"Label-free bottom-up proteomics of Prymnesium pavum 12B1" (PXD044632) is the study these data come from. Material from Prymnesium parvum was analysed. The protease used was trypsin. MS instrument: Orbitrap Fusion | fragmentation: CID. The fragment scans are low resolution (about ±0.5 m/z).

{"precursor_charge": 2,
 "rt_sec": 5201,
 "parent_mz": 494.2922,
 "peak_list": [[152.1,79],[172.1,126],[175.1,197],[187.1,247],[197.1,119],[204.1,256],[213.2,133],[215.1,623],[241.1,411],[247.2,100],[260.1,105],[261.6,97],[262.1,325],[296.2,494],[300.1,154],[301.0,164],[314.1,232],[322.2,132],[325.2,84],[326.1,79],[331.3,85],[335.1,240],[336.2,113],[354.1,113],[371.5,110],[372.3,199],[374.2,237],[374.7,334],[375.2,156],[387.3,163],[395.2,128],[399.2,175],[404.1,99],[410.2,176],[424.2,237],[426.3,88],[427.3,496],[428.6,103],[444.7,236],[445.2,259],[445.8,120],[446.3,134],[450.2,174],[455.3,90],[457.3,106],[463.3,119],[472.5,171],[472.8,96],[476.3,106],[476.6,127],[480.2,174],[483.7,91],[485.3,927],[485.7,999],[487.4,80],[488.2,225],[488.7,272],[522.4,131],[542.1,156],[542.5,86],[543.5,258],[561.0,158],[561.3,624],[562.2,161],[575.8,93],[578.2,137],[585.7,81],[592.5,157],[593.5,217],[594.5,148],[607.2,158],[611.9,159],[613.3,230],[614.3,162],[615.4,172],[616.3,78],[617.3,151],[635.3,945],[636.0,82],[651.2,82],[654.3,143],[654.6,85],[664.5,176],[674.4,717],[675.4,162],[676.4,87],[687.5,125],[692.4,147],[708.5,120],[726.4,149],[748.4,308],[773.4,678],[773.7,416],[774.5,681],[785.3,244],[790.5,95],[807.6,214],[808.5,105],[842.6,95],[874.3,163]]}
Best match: LTVLDALSR
Confidence: 99%
Mods: none; Formula: C43H78N12O14; Calculated mass: 986.5760 Da; Mass error: -6.3 ppm; Share of listed intensity explained: 31%; Source protein: folate gamma-glutamyl hydrolase (AB1Y20_004141, A0AB34J6L6); Organism: Prymnesium parvum; Observed mass: 986.570 Da
Fragment annotation: parent-H2O++ (485.7) | y6 (674.4) | y7 (773.4) | y5 (561.3) | b2 (215.1) | b4 (427.3) | b3-H2O (296.2) | y2 (262.1) | a2 (187.1) | b3 (314.1) | b6 (613.3) | y1 (175.1) | y6 iso1 (675.4) | y5 iso1 (562.2) | b7 (726.4) | b7-H2O (708.5) | b2-H2O (197.1)